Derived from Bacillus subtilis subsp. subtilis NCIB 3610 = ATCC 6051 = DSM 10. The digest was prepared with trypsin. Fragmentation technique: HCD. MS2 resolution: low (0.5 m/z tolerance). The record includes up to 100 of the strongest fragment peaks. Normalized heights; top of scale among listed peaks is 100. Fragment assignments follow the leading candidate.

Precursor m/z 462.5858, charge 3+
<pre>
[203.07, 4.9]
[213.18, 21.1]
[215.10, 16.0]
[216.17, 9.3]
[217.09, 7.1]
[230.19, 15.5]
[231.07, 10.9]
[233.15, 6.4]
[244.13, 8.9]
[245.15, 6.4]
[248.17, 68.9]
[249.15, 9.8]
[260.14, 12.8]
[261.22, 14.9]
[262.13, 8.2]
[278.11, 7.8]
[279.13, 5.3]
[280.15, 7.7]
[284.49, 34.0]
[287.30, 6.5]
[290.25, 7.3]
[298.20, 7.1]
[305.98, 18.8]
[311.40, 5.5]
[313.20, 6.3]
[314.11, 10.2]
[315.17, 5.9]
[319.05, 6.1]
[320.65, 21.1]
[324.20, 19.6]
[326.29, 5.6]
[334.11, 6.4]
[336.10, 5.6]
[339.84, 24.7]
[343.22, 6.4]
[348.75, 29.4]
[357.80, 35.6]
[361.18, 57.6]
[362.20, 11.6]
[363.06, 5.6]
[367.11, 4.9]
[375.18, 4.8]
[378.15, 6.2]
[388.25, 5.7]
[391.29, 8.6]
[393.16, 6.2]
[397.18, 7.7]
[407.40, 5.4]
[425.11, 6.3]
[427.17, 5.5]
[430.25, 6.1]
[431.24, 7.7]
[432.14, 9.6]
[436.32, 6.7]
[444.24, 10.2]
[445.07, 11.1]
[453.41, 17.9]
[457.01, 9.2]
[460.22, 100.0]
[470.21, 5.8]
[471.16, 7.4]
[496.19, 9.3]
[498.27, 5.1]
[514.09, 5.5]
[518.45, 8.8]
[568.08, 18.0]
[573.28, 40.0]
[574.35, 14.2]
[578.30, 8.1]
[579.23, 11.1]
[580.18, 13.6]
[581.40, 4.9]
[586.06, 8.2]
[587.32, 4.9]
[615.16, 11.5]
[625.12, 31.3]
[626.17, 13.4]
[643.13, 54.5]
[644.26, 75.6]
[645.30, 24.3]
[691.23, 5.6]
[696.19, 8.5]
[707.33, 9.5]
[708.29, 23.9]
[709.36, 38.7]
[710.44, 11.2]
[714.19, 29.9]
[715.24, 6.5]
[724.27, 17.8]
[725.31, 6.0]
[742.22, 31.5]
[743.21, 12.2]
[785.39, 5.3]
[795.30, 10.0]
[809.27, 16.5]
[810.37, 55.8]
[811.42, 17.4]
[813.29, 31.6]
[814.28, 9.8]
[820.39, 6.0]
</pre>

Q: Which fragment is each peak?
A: y2 at 248.17 | y3 at 361.18 | y4 at 460.22 | y5 at 573.28 | y6 at 644.26 | b4 at 471.16 | b5 at 586.06 | b6 at 643.13 | b7 at 742.22 | b8 at 813.29 | b7-H2O at 724.27 | b8-H2O at 795.30 | y3 13C at 362.20 | y5 13C at 574.35 | y6 13C at 645.30 | b7-H2O 13C at 725.31 | b7 13C at 743.21 | b8 13C at 814.28

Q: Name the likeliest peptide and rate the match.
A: EGHFDGVAIVLTK (99%)

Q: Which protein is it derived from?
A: Pantothenate synthetase (panC, P52998), residues 122 to 134.

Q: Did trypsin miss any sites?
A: Missed cleavages: none.

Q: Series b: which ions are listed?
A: b4, b5, b6, b7 and b8.